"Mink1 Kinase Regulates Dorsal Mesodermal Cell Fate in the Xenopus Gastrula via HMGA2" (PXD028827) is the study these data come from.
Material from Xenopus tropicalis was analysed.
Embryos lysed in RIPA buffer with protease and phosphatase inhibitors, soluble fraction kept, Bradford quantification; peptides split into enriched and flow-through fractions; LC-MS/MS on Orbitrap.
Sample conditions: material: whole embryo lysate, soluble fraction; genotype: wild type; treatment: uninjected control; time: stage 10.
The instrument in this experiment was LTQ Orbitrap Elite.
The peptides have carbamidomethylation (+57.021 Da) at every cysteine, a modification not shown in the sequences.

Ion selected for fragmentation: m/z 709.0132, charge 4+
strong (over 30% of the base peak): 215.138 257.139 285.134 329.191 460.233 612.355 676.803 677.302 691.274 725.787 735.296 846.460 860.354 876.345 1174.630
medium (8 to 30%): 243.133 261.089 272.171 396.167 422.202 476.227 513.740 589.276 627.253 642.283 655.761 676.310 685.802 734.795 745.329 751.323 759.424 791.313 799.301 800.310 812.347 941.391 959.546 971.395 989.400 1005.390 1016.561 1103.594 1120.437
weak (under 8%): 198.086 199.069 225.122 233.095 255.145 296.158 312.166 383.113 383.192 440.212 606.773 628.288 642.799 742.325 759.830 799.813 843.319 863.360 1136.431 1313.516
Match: HFESTGRAS(ph)AEGASMM(ox)EDS(ph)SEMGPR
Confidence: uncertain, 45%
Close rivals: HFES(ph)TGRASAEGASMM(ox)EDS(ph)SEMGPR [uncertain, 40%]; HFEST(ph)GRASAEGASMM(ox)EDS(ph)SEMGPR [outside chance, 10%]
The fragments leave the site open.
Precursor neutral mass: 2832.024 Da
Matched peaks, assuming the first: 233.095 [internal EM-CO], 255.145 [y2-NH3], 257.139 [a2], 261.089 [internal EM], 272.171 [y2], 285.134 [b2], 312.166 [y3-NH3], 329.191 [y3], 396.167 [b3-H2O], 460.233 [y4], 513.740 [b10-H3PO4^2+], 589.276 [y5], 606.773 [b12-H3PO4^2+], 627.253 [b11^2+], 642.283 [b13-H3PO4^2+], 655.761 [b12^2+], 676.310 [y6], 685.802 [b14-H3PO4^2+], 691.274 [b13^2+], 725.787 [b14-H2O^2+], 734.795 [b14^2+], 735.296 [b14^2+ iso1], 745.329 [y7-H3PO4], 751.323 [b15-H3PO4^2+], 791.313 [b15-H2O^2+], 800.310 [b15^2+], 843.319 [y7], 860.354 [y8-H3PO4], 989.400 [y9-H3PO4], 1136.431 [y10-H3PO4]